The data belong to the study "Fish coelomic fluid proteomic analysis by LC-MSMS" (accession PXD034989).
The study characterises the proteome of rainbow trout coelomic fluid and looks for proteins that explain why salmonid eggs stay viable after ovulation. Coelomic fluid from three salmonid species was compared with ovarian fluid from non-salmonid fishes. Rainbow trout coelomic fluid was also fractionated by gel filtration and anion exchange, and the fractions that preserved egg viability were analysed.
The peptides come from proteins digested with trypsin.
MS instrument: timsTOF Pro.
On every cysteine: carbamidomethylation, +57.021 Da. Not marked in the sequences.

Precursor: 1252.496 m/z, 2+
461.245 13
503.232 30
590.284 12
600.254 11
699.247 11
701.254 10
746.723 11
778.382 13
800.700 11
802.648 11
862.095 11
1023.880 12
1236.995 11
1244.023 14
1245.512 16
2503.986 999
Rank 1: SPYIEVSDNQCM[Oxidation]CSAENPACR
Chance of being right: 0.60
Other candidates: n/a
Observed mass: 2502.977 Da
Matched peaks: 461.25 (b4), 503.23 (y4), 590.28 (b5), 600.25 (y5-NH3), 2503.99 (precursor)